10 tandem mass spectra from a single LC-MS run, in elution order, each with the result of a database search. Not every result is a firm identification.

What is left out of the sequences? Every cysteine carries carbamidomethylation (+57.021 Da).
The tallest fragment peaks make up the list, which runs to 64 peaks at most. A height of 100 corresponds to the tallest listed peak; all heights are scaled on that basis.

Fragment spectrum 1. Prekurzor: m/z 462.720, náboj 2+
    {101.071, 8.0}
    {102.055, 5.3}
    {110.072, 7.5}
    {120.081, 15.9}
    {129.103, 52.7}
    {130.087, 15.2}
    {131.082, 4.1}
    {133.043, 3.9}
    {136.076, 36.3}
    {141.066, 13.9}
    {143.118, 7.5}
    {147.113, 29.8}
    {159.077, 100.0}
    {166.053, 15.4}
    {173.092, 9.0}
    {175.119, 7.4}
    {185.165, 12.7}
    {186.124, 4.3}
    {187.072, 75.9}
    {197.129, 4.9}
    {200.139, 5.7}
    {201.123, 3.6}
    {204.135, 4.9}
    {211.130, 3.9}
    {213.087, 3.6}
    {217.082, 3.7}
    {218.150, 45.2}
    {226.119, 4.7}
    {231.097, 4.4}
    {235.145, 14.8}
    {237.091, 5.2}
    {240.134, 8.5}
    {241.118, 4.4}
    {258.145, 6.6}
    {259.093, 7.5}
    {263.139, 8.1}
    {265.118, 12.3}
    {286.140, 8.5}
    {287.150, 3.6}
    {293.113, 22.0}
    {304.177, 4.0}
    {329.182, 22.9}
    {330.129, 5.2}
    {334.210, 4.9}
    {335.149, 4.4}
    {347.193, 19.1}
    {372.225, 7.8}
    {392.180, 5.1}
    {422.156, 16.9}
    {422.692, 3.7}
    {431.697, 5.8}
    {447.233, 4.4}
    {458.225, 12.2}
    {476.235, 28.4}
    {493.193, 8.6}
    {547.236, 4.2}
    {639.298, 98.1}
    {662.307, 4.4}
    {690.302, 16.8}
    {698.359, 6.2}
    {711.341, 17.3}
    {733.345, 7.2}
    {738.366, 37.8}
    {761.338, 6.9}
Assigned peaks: y1 +K = 147.113; y2 +A = 218.150; y3 +E = 347.193; y4 +E = 476.235; y5 +Y = 639.298; y6 +V = 738.366; b2 +DA = 187.072; b3 +V = 286.140; y1-H2O = 129.103; y1-NH3 = 130.087; y2-H2O = 200.139; y2-NH3 = 201.123; y3-H2O = 329.182; y4-H2O = 458.225; a2 = 159.077; a3 = 258.145; int(EE-CO) = 231.097; int(VY-CO) = 235.145; int(EE) = 259.093; int(VY) = 263.139; int(YE-CO) = 265.118; int(YE) = 293.113; int(EEA) = 330.129; int(VYE) = 392.180; int(YEE) = 422.156; int(YEEA) = 493.193; E immonium = 102.055; Y immonium = 136.076
Match: DAVYEEAK (confidence 99%)
Elemental formula: C40H61N9O16
Share of listed intensity explained: 74%
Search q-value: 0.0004
Source protein: protein disulfide-isomerase (LOC116305384, A0A6P8IV09)

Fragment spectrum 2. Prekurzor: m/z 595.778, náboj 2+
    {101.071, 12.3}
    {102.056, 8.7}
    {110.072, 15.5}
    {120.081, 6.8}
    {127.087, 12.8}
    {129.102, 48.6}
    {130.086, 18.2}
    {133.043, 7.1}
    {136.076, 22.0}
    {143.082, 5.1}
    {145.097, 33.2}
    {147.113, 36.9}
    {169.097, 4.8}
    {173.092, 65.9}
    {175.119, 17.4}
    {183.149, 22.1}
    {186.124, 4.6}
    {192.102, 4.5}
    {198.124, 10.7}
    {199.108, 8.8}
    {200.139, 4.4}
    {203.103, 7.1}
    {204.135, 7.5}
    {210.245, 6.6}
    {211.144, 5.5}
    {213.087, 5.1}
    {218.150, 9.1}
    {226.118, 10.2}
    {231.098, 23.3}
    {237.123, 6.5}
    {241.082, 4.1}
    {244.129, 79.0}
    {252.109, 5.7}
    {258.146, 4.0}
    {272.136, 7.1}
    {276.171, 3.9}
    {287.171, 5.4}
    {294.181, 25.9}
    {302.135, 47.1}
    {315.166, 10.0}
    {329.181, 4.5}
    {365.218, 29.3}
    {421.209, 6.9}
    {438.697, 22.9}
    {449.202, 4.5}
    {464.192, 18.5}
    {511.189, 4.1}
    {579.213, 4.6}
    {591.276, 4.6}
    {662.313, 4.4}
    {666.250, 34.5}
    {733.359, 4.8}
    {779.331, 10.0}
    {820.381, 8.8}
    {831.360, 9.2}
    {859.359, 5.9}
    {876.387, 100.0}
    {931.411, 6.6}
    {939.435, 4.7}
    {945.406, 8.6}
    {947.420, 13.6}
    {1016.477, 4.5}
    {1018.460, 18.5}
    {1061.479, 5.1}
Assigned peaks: y1 +R = 175.119; y3 +CE = 464.192; y4 +D = 579.213; y5 +S = 666.250; y6 +I = 779.331; y7 +P = 876.387; y7(2+) = 438.697; y8 +A = 947.420; y9 +A = 1018.460; b2 +TA = 173.092; b3 +A = 244.129; b4 +A = 315.166; y7-NH3 = 859.359; b3-H2O = 226.118; a2 = 145.097; a4 = 287.171; int(AA) = 143.082; int(AP) = 169.097; int(PI-CO) = 183.149; int(PI) = 211.144; E immonium = 102.056; C(cam) immonium = 133.043
Match: TAAAPISDCER (confidence 99%)
Elemental formula: C47H79N15O19S
Share of listed intensity explained: 51%
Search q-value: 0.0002
Source protein: Uncharacterized protein LOC116294269 (LOC116294269, A0A6P8HYE6)

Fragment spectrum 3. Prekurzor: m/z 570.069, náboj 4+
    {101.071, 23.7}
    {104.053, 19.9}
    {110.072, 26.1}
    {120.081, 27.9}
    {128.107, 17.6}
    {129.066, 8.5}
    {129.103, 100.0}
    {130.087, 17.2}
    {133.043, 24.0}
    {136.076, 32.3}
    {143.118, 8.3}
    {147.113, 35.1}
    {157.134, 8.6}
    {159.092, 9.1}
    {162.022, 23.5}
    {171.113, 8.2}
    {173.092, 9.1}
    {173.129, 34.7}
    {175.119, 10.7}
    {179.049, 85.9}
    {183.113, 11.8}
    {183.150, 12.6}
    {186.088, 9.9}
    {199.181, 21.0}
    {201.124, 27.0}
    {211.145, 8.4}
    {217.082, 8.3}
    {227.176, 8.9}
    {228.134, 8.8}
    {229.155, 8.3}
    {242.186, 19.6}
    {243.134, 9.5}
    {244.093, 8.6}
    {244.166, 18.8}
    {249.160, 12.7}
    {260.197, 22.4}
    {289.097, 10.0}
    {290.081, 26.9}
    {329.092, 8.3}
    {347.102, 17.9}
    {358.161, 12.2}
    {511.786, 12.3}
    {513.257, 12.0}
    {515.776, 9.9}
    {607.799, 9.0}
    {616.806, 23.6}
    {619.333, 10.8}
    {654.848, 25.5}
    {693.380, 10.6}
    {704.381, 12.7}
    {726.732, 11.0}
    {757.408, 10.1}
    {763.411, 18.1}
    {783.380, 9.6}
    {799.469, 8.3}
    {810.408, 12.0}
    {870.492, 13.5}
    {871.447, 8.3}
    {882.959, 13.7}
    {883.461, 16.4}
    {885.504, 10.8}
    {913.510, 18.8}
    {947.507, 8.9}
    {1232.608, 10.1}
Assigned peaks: y1 +K = 147.113; y2 +I = 260.197; y8 = 885.504; y9(2+) +H = 511.786; y11(2+) +SQ = 619.333; y12(2+) +A = 654.848; y13(2+) +V = 704.381; y16(2+) +DEL = 882.959; y20(3+) = 726.732; b2 +VT = 201.124; b7 = 757.408; b8 +L = 870.492; y1-H2O = 129.103; y1-NH3 = 130.087; y2-H2O = 242.186; b2-H2O = 183.113; a2 = 173.129; a3 = 244.166; int(DEL) = 358.161; Q immonium = 101.071; H immonium = 110.072; y16(2+)+i = 883.461
Match: VTALKDELVASQHEQSPAIIK (confidence 99%)
Elemental formula: C100H169N27O33
Share of listed intensity explained: 43%
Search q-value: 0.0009
Source protein: Spectrin alpha chain, non-erythrocytic 1-like (LOC116308157, A0A6P8J9G7)

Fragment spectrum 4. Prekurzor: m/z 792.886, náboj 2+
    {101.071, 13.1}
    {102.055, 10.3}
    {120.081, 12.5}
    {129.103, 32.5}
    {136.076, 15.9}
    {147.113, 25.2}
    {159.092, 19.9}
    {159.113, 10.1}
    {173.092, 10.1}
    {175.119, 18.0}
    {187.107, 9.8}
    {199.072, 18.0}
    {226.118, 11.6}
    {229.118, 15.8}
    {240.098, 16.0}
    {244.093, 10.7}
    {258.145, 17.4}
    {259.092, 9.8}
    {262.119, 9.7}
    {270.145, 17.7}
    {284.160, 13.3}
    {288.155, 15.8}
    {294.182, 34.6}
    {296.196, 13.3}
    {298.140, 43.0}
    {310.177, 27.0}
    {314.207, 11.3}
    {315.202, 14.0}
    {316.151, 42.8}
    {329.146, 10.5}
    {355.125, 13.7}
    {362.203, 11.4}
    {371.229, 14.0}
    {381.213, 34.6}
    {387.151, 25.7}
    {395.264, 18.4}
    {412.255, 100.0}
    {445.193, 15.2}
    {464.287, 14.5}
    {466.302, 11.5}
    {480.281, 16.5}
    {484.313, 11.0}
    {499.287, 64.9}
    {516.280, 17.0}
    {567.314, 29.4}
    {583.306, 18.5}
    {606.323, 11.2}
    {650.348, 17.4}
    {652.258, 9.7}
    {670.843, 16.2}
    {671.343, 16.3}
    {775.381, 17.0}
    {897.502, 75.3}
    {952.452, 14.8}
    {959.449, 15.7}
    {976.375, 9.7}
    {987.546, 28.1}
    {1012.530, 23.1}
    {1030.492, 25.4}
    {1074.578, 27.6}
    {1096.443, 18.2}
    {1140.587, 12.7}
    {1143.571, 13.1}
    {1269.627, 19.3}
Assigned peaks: y1 +K = 147.113; y3 +PA = 315.202; y4 +P = 412.255; y5 +S = 499.287; y9 = 897.502; y10 +D = 1012.530; y11 +Q = 1140.587; y12 +E = 1269.627; b3 +[Acetyl]-SSV = 316.151; b4 +E = 445.193; y1-H2O = 129.103; b2-H2O = 199.072; b3-H2O = 298.140; a1 = 102.055; a3 = 288.155; int(PSTISP) = 583.306; Q immonium = 101.071
Match: [Acetyl]-SSVEQDPSTISPPAK (confidence 90%)
Elemental formula: C67H109N17O27
Share of listed intensity explained: 41%
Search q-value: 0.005
Source protein: E1 ubiquitin-activating enzyme (LOC116294644, A0A6P8HP33)

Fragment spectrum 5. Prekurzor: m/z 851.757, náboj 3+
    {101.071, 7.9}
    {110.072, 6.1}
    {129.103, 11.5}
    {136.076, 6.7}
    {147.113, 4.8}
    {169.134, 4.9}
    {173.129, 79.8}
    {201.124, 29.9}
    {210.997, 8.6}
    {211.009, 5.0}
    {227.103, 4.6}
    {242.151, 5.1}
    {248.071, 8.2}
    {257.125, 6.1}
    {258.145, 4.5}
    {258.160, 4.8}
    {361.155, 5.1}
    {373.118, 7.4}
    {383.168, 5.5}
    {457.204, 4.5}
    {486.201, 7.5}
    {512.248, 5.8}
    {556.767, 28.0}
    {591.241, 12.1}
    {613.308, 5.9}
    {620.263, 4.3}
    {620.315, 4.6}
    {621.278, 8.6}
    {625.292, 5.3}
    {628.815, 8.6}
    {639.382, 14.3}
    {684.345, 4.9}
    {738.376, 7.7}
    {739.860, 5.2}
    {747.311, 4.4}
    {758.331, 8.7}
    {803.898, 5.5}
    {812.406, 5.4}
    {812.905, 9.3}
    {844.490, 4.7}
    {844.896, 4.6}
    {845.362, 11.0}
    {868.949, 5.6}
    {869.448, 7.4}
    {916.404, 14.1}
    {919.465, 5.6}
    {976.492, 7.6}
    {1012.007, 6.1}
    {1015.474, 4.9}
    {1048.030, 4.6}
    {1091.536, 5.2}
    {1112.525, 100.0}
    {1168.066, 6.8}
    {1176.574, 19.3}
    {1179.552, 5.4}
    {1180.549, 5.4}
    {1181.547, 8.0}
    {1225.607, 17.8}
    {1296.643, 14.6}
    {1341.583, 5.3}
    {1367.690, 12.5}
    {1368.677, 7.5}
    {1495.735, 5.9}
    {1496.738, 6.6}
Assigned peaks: y5 = 621.278; y6 +H = 758.331; y7 +S = 845.362; y8 +A = 916.404; y9 +V = 1015.474; y10 +P = 1112.525; y10(2+) = 556.767; y11 +L = 1225.607; y11(2+) = 613.308; y12 +A = 1296.643; y13 +A = 1367.690; y13(2+) = 684.345; y14 +Q = 1495.735; y15(2+) +Q = 812.406; y16(2+) +L = 868.949; y17(2+) +T = 919.465; y20(2+) +AAD = 1048.030; y21(2+) +S = 1091.536; b2 +TV = 201.124; b3 +G = 258.145; y14-NH3(2+) = 739.860; y15-NH3(2+) = 803.898; y24-H2O(2+) = 1168.066; b7-H2O = 512.248; b25-NH3(2+) = 1181.547; a2 = 173.129; int(LQ) = 242.151; int(CS) = 248.071; int(QQ) = 257.125; int(PVASHQ) = 620.315; Q immonium = 101.071; H immonium = 110.072; y15(2+)+i = 812.905; y16(2+)+i = 869.448; y14+i = 1496.738
Match: TVGGGSAADTLQQAALPVASHQACSR (confidence 75%); TVGGGSAANTLQQAALPVASHQACSR as its M+1 isotope (confidence 25%)
The evidence is split between these peptides.

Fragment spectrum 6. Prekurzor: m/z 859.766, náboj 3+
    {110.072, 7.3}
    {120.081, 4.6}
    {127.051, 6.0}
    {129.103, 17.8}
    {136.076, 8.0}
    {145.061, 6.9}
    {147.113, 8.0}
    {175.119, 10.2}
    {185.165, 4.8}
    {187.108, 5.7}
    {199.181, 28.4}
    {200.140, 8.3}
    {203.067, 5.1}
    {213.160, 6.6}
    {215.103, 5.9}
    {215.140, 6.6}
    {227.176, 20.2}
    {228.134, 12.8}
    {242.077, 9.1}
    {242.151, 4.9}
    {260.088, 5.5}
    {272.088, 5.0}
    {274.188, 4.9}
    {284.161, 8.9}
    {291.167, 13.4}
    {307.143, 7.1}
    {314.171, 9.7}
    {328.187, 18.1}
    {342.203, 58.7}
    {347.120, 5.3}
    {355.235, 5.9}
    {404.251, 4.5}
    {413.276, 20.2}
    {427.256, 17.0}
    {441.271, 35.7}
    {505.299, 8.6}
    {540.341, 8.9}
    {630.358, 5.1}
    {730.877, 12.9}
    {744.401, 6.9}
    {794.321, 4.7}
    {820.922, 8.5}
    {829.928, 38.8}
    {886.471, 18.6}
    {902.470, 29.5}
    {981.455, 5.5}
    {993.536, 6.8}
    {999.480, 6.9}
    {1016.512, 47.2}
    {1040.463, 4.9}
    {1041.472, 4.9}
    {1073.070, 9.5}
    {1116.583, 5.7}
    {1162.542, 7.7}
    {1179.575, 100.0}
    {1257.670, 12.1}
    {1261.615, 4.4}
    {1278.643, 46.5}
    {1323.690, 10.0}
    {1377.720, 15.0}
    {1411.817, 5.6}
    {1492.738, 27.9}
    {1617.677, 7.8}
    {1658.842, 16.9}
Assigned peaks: y1 +K = 147.113; y3 +GS = 291.167; y4 +I = 404.251; y5 +T = 505.299; y13 = 1323.690; y14(2+) +H = 730.877; y16 +PT = 1658.842; y16(2+) = 829.928; y17(2+) +I = 886.471; y19(2+) +TL = 993.536; b2 +GS = 145.061; b3 +D = 260.088; b4 +S = 347.120; y1-H2O = 129.103; y16-H2O(2+) = 820.922; b2-H2O = 127.051; b3-H2O = 242.077; H immonium = 110.072; F immonium = 120.081
Match: GSDSSGTTLIPTHGTTNNFALTIGSK (confidence 90%)
Elemental formula: C109H177N31O41
Share of listed intensity explained: 23%
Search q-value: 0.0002
Source protein: Uncharacterized protein LOC116296722 (LOC116296722, A0A6P8HZ03)

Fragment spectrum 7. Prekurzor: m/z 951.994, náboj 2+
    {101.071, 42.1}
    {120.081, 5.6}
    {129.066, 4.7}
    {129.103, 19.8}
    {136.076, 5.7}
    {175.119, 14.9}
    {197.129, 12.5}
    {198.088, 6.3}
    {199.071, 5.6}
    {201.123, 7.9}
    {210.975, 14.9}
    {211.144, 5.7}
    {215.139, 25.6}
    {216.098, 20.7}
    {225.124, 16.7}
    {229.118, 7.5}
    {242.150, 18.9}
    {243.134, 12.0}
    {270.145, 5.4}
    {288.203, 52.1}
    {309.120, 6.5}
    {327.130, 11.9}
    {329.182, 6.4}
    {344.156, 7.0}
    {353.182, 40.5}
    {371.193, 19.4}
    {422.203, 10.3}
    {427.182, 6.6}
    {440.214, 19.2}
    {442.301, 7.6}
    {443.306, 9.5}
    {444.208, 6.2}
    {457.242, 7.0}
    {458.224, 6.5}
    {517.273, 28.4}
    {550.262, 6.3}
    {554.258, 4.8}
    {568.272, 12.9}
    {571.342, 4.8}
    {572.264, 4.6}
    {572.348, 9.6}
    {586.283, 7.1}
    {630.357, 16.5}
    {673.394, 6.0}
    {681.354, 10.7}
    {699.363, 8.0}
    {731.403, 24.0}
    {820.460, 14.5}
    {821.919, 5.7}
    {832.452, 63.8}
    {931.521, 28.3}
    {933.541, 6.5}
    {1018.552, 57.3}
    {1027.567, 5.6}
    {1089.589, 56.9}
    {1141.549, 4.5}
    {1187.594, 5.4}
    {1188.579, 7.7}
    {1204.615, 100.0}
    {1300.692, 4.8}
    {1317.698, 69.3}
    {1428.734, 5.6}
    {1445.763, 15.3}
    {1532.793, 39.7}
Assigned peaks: y1 +R = 175.119; y2 +L = 288.203; y4 +ND = 517.273; y5 +I = 630.357; y6 +T = 731.403; y7 +T = 832.452; y8 +V = 931.521; y9 +S = 1018.552; y10 +A = 1089.589; y11 +D = 1204.615; y12 +L = 1317.698; y13 +Q = 1445.763; y14 +S = 1532.793; b2 +EL = 243.134; b3 +Q = 371.193; b4 +S = 458.224; b5 +Q = 586.283; b6 +L = 699.363; y11-NH3 = 1187.594; y13-NH3 = 1428.734; y15-H2O(2+) = 821.919; b2-H2O = 225.124; b3-H2O = 353.182; b4-H2O = 440.214; b5-H2O = 568.272; b6-H2O = 681.354; a2 = 215.139; int(QS-H2O) = 198.088; int(VT) = 201.123; int(QS) = 216.098; int(LD) = 229.118; int(LQ) = 242.150; int(LQS) = 329.182; int(QSQ) = 344.156; int(SQLD) = 444.208; int(LQSQ) = 457.242; Q immonium = 101.071
Match: ELQSQLDASVTTINDLR (confidence 99%)
Elemental formula: C79H135N23O31
Share of listed intensity explained: 81%
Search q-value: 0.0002
Source protein: Major antigen-like (LOC116302482, A0A6P8ILJ0)

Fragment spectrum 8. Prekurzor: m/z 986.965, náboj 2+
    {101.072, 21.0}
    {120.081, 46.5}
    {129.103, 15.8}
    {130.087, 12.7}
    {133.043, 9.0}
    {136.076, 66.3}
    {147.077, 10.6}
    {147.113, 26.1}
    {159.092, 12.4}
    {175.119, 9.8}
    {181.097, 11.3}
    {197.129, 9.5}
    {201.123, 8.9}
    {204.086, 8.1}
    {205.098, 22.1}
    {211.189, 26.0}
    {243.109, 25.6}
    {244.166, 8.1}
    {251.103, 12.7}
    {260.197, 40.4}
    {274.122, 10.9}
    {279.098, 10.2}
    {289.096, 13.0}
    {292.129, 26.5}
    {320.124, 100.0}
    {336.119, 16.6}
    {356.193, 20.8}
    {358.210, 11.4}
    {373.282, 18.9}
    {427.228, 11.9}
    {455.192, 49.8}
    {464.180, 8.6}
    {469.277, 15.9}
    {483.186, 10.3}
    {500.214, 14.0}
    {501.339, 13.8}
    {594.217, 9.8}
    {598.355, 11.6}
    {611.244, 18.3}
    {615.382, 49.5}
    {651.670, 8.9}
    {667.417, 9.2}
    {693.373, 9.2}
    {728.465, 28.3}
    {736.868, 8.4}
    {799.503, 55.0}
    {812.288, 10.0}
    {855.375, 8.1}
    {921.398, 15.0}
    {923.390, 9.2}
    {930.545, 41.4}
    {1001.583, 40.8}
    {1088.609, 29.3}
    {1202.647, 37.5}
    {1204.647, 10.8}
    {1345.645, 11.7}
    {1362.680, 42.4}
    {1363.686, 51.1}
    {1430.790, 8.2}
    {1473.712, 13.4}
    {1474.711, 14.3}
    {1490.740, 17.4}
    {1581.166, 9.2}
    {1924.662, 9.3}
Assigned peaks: y1 +K = 147.113; y2 +L = 260.197; y3 +I = 373.282; y4 +Q = 501.339; y5 +N = 615.382; y6 +L = 728.465; y7 +A = 799.503; y8 +M = 930.545; y9 +A = 1001.583; y10 +S = 1088.609; y11 +N = 1202.647; y12 +C = 1362.680; y13 +Q = 1490.740; b2 +FG = 205.098; b3 +D = 320.124; b4 +Y = 483.186; b5 +Q = 611.244; y1-H2O = 129.103; y1-NH3 = 130.087; y5-NH3 = 598.355; y12-NH3 = 1345.645; y13-NH3 = 1473.712; y13-H2O(2+) = 736.868; b5-NH3 = 594.217; a3 = 292.129; a4 = 455.192; int(NQ) = 243.109; int(DY-CO) = 251.103; int(AMA) = 274.122; int(DY) = 279.098; int(QC) = 289.096; int(GDY) = 336.119; int(LNQ) = 356.193; int(ALNQ) = 427.228; int(GDYQ) = 464.180; int(LNQI) = 469.277; Q immonium = 101.072; F immonium = 120.081; C(cam) immonium = 133.043; Y immonium = 136.076; y12+i = 1363.686; y13-NH3+i = 1474.711
Match: FGDYQCNSAMALNQILK (confidence 99%)
Elemental formula: C85H133N23O27S2
Share of listed intensity explained: 82%
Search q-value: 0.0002
Source protein: arginine--tRNA ligase (LOC116289578, A0A6P8HB84)

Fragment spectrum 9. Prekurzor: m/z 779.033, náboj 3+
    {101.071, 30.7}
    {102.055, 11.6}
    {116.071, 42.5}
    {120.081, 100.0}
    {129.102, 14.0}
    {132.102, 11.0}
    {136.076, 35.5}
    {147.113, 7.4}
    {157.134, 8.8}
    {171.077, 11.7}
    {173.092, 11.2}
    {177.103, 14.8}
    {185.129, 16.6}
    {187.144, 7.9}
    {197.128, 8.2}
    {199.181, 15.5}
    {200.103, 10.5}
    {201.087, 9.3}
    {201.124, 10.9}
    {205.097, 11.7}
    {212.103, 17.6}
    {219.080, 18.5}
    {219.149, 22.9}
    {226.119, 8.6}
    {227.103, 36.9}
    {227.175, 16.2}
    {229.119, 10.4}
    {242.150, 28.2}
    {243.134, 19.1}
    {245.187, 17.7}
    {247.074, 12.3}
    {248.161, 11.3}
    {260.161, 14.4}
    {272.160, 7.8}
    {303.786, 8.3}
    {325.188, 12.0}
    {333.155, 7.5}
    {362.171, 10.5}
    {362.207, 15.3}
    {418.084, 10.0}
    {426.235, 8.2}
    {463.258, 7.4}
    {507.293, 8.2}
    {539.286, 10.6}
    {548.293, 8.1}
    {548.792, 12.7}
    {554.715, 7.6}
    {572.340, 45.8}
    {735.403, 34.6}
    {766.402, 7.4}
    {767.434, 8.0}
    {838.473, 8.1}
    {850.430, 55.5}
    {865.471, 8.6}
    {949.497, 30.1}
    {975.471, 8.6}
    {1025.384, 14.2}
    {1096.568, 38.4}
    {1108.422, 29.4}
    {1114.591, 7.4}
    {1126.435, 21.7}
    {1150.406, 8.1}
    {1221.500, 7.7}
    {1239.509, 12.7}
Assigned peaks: y1 +K = 147.113; y2 +T = 248.161; y5 +PNI = 572.340; y6 +Y = 735.403; y7 +D = 850.430; y8 +V = 949.497; y9 +F = 1096.568; y9(2+) = 548.792; b2 +DM = 247.074; b9 = 1025.384; b10 +T = 1126.435; b11 +I = 1239.509; y1-H2O = 129.102; y2-NH3(2+) = 116.071; b10-H2O = 1108.422; b10-H2O(2+) = 554.715; b11-H2O = 1221.500; a2 = 219.080; int(PN) = 212.103; int(PNI) = 325.188; int(FVD) = 362.171; int(TIF) = 362.207; int(PNIT) = 426.235; E immonium = 102.055; F immonium = 120.081; Y immonium = 136.076
Match: DMFDKGDSETIFVDYPNITK (confidence 99%)
Elemental formula: C104H155N23O36S
Share of listed intensity explained: 57%
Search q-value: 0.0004
Source protein: Pyruvate kinase (LOC116300021, A0A6P8I9C5)

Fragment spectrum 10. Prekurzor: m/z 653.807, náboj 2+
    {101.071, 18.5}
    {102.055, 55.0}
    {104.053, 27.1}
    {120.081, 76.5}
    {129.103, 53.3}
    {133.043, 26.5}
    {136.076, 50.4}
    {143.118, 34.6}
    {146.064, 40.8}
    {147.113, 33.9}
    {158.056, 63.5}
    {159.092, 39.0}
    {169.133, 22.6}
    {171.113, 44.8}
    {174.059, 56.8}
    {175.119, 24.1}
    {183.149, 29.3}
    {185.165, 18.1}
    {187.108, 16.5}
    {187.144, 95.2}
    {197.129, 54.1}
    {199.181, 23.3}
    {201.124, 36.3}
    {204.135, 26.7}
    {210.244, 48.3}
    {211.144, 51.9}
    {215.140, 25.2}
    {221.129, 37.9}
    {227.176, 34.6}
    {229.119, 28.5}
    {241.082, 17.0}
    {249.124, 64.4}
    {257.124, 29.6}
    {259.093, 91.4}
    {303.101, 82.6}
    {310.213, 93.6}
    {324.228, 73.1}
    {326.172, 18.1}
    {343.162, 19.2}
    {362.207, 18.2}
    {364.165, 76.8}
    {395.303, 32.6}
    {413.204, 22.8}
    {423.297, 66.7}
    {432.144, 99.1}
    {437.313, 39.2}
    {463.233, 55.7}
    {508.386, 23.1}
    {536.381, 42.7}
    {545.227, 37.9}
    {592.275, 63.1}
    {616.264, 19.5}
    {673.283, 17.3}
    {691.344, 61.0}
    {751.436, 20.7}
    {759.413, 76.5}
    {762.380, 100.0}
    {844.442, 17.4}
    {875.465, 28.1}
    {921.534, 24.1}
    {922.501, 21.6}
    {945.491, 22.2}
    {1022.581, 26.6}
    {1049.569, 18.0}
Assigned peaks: y1 +K = 147.113; y2 +G = 204.135; y3 +C = 364.165; y4 +V = 463.233; y5 +E = 592.275; y6 +V = 691.344; y7 +A = 762.380; y8 +L = 875.465; b1 +[Acetyl]-M = 174.059; b2 +E = 303.101; b3 +E = 432.144; b4 +L = 545.227; b5 +A = 616.264; y1-H2O = 129.103; y2-NH3 = 187.108; a1 = 146.064; E immonium = 102.055; M immonium = 104.053; C(cam) immonium = 133.043
Match: [Acetyl]-MEELAVEVCGK (confidence 99%)
Elemental formula: C54H91N13O20S2
Share of listed intensity explained: 35%
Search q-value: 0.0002
Source protein: Synaptic functional regulator FMR1-like (LOC116294083, A0A6P8HXS9)

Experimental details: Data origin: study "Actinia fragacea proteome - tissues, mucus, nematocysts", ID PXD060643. Sampled organism(s): Actinia fragacea. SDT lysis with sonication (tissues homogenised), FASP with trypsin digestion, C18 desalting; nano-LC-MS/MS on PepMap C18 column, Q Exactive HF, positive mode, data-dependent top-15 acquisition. The sample: extract: SDT buffer protein extract, trypsin digest. Cleavage enzyme: trypsin. Data were collected with HCD fragmentation on Q Exactive HF.